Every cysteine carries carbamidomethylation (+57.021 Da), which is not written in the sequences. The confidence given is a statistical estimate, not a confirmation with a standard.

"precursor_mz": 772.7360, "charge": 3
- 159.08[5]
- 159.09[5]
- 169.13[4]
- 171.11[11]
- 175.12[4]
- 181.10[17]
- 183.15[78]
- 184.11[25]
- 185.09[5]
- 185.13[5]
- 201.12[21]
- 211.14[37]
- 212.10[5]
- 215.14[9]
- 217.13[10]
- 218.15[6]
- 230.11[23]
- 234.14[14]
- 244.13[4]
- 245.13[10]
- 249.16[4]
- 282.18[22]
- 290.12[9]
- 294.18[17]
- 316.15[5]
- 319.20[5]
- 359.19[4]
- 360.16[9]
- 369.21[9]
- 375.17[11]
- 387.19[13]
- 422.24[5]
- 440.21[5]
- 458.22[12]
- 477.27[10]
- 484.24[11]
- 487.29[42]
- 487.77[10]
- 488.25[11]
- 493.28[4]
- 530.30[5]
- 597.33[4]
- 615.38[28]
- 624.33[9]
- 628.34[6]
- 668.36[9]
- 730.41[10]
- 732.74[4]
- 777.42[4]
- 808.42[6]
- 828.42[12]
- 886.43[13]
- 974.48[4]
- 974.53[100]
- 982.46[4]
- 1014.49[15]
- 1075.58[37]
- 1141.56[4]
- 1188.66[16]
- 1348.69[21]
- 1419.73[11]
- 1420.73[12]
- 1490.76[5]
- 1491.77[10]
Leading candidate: AGTPIASDIAACITPFDKPATAK, very strong
Modifications: only the fixed ones; Formula: C102H166N26O33S; Share of listed intensity explained: 72%; Bond coverage: 12 of 22
Annotated peaks:
159.08	internal GT
183.15	internal PI-CO
185.13	internal IA
201.12	y2-NH3
211.14	internal PI
212.10	b3-H2O
215.14	internal IT
217.13	internal PF-CO
218.15	y2
230.11	b3
244.13	internal DK
245.13	internal PF
282.18	internal PIA
316.15	internal SDI
319.20	y3
360.16	internal PFD
369.21	internal GTPI
375.17	internal CIT
387.19	internal IASD
422.24	b5-H2O
484.24	internal PIASD
487.29	y5
487.77	y9(2+)
488.25	internal PFDK
493.28	b6-H2O
597.33	internal PIASDI
615.38	y6
730.41	y7
808.42	b9-H2O
974.53	y9
1075.58	y10
1188.66	y11
1348.69	y12
1419.73	y13
1420.73	y13 13C
1490.76	y14

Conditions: Enzyme used for proteolysis: trypsin. Spectrometer: Q Exactive.